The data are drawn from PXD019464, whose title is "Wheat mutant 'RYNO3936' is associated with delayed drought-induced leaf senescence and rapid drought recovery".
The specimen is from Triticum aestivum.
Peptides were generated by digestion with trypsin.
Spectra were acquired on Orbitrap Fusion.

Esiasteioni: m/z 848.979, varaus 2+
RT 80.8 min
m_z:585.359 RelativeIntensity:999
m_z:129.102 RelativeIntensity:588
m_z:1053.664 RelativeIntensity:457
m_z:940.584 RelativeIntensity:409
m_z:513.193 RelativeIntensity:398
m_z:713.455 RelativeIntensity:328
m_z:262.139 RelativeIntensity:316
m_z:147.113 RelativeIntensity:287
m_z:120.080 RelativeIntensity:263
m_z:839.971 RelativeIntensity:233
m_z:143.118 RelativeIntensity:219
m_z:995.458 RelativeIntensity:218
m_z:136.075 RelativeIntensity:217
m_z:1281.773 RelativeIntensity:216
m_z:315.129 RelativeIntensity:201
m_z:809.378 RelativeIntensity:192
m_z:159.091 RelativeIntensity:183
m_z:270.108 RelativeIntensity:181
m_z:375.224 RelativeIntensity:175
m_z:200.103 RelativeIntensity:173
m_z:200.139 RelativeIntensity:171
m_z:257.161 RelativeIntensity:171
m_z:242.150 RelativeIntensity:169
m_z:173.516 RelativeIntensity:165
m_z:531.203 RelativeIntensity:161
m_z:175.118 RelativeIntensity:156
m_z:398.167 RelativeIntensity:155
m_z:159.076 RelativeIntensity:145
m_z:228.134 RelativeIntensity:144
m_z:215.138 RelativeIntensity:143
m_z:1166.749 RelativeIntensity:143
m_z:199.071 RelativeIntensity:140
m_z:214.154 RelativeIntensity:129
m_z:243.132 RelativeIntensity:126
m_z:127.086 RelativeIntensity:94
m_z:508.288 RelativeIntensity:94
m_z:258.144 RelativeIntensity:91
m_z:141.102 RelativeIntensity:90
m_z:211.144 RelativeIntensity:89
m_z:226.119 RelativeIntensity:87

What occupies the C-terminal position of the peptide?
Lysine, symbol K.

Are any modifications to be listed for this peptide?
No.

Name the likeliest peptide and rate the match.
ESAQDILNLKPLIDK
Conf.: 99%

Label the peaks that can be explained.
{"147.113": "y1", "262.139": "y2", "375.224": "y3", "585.359": "y5", "713.455": "y6", "940.584": "y8", "1053.664": "y9", "1166.749": "y10", "1281.773": "y11", "531.203": "b5", "129.102": "y1-H2O", "199.071": "b2-H2O", "270.108": "b3-H2O", "398.167": "b4-H2O", "513.193": "b5-H2O", "839.971": "p-H2O 2+", "159.076": "SA internal", "200.103": "AQ internal", "200.139": "LN-CO internal", "211.144": "PL internal", "228.134": "LN internal", "315.129": "AQD internal"}